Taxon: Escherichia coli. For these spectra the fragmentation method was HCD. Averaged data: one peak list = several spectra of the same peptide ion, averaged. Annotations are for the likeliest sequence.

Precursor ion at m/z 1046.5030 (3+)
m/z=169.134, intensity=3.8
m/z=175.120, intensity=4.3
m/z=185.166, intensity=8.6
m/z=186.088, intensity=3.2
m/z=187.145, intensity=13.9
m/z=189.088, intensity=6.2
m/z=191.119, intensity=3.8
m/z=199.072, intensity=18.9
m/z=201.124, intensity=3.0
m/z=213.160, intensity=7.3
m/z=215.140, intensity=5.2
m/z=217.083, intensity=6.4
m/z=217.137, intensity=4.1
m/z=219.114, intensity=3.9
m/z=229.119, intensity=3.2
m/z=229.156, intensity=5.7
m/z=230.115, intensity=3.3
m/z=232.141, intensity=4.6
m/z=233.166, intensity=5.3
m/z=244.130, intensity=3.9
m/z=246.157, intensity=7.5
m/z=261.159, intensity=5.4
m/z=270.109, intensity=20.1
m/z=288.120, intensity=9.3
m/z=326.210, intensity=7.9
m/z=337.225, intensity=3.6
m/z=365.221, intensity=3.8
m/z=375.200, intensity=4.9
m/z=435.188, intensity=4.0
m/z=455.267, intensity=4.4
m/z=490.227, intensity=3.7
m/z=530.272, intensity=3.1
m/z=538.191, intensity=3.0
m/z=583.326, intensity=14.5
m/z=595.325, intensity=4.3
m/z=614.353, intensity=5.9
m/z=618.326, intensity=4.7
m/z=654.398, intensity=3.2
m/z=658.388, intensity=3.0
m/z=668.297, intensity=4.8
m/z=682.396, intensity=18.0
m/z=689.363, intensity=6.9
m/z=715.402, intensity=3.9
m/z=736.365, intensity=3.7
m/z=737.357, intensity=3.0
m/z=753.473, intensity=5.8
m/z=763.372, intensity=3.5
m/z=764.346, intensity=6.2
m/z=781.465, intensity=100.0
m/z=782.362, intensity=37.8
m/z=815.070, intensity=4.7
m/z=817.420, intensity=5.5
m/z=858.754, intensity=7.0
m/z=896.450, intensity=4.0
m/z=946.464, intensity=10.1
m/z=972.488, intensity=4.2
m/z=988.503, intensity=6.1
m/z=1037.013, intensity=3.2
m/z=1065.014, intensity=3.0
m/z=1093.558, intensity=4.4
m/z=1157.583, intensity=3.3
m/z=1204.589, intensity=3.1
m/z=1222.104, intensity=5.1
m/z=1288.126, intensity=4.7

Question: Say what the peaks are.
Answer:
175.12: y1 +R
246.16: y2 +A
375.20: y3 +E
490.23: y4 +D
618.33: y5 +K
689.36: y6 +A
817.42: y7 +Q
946.46: y8 +E
530.27: y9(2+) +I
972.49: y16(2+)
1037.01: y17(2+) +E
1093.56: y18(2+) +L
1157.58: y19(2+) +Q
1222.10: y20(2+) +E
217.08: b2 +DT
288.12: b3 +A
435.19: b4 +F
199.07: b2-H2O
270.11: b3-H2O
189.09: a2

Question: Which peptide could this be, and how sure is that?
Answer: DTAFLM(+15.99)EQLELREELDEIEQAKDEAR [99%]

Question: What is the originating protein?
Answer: Co-chaperone protein HscB (hscB, P0A6L9), residues 88 to 113.